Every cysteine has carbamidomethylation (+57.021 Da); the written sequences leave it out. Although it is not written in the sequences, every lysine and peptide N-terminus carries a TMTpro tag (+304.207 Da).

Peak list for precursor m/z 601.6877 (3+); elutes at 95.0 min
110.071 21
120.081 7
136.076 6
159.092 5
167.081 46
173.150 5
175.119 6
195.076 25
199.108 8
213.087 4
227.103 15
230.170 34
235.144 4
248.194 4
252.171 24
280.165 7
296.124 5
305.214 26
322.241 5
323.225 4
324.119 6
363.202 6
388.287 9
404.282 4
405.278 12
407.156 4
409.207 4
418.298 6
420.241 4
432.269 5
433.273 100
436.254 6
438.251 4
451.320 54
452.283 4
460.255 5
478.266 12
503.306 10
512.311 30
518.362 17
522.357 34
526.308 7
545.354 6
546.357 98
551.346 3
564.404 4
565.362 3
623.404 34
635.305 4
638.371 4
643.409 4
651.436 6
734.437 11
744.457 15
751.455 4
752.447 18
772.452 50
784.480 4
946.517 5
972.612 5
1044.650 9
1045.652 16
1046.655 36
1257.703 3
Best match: QLPELS(-18.01)PETAK
Probability correct: 85%
Other contenders: other (15%)
Mods: dehydration on S6 | Formula: C69[13C]14H137N15[15N]4O24 | Intensity explained: 60% | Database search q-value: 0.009 | Protein match: Isoform 10 of Sorbin and SH3 domain-containing protein 2 (SORBS2, O94875-10) | Residues: 131-141 | Protein's organism: Homo sapiens
Peak annotations: 167.081 internal S(-18.01)P, 199.108 internal PE-CO, 227.103 internal PE, 280.165 internal LS(-18.01)P, 296.124 internal S(-18.01)PE, 305.214 intact tag, 405.278 a(1), 409.207 internal PELS(-18.01), 433.273 b(1), 451.320 y(1), 518.362 a(2), 522.357 y(2), 546.357 b(2), 623.404 y(3), 635.305 internal PELS(-18.01)PE, 643.409 b(3), 734.437 y(4)-H2O, 744.457 a(4), 752.447 y(4), 772.452 b(4), 1257.703 y(9)

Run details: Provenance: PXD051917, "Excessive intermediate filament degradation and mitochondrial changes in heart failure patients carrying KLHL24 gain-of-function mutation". Taxon: Homo sapiens. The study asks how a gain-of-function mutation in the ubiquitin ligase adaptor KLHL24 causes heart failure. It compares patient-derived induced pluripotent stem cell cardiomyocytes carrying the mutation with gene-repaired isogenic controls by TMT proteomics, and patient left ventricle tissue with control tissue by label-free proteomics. The peptides come from proteins digested with trypsin. For these measurements the instrument was Orbitrap Exploris 480 and fragmentation was done by HCD.